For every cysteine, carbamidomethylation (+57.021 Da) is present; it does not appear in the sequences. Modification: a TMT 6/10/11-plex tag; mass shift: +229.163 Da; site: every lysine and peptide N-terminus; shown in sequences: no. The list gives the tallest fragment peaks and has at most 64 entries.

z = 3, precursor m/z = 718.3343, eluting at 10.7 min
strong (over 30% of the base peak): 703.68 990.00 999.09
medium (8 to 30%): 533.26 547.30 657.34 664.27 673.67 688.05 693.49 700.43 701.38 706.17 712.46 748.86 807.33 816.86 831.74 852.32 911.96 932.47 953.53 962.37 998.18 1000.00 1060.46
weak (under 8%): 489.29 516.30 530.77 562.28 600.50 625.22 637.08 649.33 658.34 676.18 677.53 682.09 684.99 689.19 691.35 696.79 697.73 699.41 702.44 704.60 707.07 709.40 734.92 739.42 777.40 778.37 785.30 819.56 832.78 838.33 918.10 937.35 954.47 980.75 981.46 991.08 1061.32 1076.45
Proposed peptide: TGQCTCRPGVTGQACDR
Match confidence: 99%
PTMs: only the fixed ones
Molecular formula: C80[13C]4H142N29[15N]O30S3
Mass error: +1.7 ppm
Bonds covered: 13 of 16
Source protein: Laminin subunit gamma-3 (LAMC3, Q9Y6N6)
Order not fixed by the main ion series: G2-Q3, P8-V10
Assigned peaks: 649.33 y5; 706.17 y6; 807.33 y7; 1060.46 y10; 530.77 y10 2+; 739.42 y13 2+; 911.96 y16 2+; 516.30 b3; 676.18 b4; 777.40 b5; 937.35 b6; 547.30 b7 2+; 673.67 b10 2+; 816.86 b13 2+; 852.32 b14 2+; 932.47 b15 2+; 990.00 b16 2+; 712.46 prec-H2O 3+; 707.07 y6 isotope; 1061.32 y10 isotope

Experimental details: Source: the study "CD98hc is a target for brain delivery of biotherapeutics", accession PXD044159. organism=Homo sapiens. The peptides come from proteins digested with trypsin. Data were collected with CID fragmentation on Orbitrap Fusion. Fragment tolerance: 0.5 m/z.